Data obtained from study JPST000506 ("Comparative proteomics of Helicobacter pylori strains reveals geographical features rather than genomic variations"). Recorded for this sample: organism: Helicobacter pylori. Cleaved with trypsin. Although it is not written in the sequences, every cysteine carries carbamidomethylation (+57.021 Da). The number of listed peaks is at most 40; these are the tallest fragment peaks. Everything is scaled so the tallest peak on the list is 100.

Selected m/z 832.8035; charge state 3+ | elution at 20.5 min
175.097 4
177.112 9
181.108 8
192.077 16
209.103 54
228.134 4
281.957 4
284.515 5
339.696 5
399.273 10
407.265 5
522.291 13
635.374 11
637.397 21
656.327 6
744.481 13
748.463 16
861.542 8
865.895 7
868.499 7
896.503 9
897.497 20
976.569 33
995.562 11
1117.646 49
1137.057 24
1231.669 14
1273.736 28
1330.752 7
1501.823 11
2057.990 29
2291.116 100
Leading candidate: KINAPICVVGNGPSLDLLLDFLK - 99%
Modifications: only the fixed ones
Calculated mass: 2495.3822 Da
Precursor error: +2.6 ppm
Bond coverage: 11 of 22
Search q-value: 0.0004
Precursor neutral mass: 2495.389 Da
Stretches of unproven order: K1-I6, C7-V8, G10-N11, P13-L15, F21-K23
Peak labels: y8 = 976.569 | y11 = 1273.736 | b6 = 637.397 | y6 = 748.463 | y4 = 522.291 | b9 = 995.562 | y5 = 635.374 | y14 = 1501.823 | b8 = 896.503 | y7 = 861.542 | a8 = 868.499 | y12 = 1330.752 | y3 = 407.265